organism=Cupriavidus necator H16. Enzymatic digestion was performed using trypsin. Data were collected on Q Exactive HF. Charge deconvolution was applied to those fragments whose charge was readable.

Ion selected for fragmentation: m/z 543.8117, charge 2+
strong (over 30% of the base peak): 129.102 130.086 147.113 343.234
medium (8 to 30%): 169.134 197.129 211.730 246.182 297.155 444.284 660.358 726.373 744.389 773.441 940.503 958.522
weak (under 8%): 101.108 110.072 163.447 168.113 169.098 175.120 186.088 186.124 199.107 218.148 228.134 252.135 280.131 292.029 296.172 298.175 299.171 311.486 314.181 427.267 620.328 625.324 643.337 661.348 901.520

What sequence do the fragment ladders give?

Precursor m/z 543.8117, charge 2+, neutral mass 1085.609 Da.

Reading the y ions from the C-terminus, with water plus a proton (19.018) as the start:
y1 147.113: +128.095 = K
y2 246.182: +99.069 = V
y3 343.234: +97.052 = P
y4 444.284: +101.050 = T
y6 660.358: +216.074 = perhaps D + T, or E + S (order unknown)
y7 773.441: +113.083 = L/I
y9 958.522: +185.081 = perhaps A + N, or G + Q (order unknown)
From the last y ion to the intact peptide (MH+): 128.09 = K

b ladder, starting at 1.007 for a proton, read from the N-terminus:
b2 186.124: +185.117 = perhaps G + K (order unknown)
b3 314.181: +128.057 = Q
b4 427.267: +113.086 = L/I
b6 643.337: +216.070 = perhaps D + T, or E + S (order unknown)
b7 744.389: +101.052 = T
b9 940.503: +196.114 = perhaps P + V (order unknown)
Gap from the last b ion to MH+ - H2O: 128.10 = K

Given the precursor mass, the b ion at 186.124 and the y ion at 958.522 break bonds that are 57.02 apart: G

So far the sequence reads KGQL<gap 216.070>TPVK, with masses in place of the unread parts. L is written for L/I.

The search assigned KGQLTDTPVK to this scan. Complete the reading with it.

- TD: calculated 216.075, observed 216.070
Total: 1085.608 Da calculated, 1085.609 Da from the precursor.

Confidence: confident, 99%
Fragment annotation:
| m/z | ion |
|---|---|
| 129.10 | y1-H2O |
| 147.11 | y1 |
| 130.09 | y1-NH3 |
| 343.23 | y3 |
| 744.39 | b7 |
| 958.52 | y9 |
| 444.28 | y4 |
| 169.13 | internal-PV-CO |
| 726.37 | b7-H2O |
| 940.50 | b9 |
| 773.44 | y7 |
| 246.18 | y2 |
| 297.16 | b3-NH3 |
| 197.13 | internal-PV |
| 660.36 | y6 |
| 643.34 | b6 |
| 186.09 | internal-GQ |
| 427.27 | b4 |
| 186.12 | b2 |
| 101.11 | a1 |
| 168.11 | b2-H2O |
| 299.17 | internal-GQL |
| 314.18 | b3 |
| 169.10 | b2-NH3 |
| 199.11 | internal-TP |
| 296.17 | b3-H2O |
| 625.32 | b6-H2O |
| 298.18 | internal-TPV |